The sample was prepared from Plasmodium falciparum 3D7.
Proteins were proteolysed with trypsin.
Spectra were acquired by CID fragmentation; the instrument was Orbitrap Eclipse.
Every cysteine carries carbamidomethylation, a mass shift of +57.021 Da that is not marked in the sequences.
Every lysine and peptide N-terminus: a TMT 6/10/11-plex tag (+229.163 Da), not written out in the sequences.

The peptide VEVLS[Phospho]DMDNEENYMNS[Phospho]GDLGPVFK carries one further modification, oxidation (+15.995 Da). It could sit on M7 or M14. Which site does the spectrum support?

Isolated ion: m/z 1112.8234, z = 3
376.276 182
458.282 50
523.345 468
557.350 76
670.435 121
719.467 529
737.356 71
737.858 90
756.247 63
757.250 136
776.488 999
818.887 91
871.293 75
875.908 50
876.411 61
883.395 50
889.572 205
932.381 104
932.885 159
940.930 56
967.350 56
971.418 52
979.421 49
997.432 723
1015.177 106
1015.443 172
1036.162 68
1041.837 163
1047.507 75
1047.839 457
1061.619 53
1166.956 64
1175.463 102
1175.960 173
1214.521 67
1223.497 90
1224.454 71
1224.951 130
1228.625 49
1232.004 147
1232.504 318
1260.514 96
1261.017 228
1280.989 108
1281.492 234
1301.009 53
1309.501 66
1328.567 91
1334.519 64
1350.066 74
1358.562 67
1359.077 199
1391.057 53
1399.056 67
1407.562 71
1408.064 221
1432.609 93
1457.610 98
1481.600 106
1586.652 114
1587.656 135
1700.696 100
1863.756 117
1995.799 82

The modification is assigned to M7: VEVLS[Phospho]DM[Oxidation]DNEENYMNS[Phospho]GDLGPVFK. Ion evidence (b11 at 1586.652, b12 at 1700.696 and b13 at 1863.756) fits M7, not M14.

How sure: very high
Ion assignments: y1 376.276, b2 458.282, y2 523.345, b3 557.350, b4 670.435, y4 719.467, y11++ 737.356, y11++ 13C 737.858, y5 776.488, y12++ 818.887, y13++ 875.908, y13++ 13C 876.411, y6 889.572, y8 1061.619, b8 1214.521, y9 1228.625, b9 1328.567, b10 1457.610, b11 1586.652, b11 13C 1587.656, b12 1700.696, b13 1863.756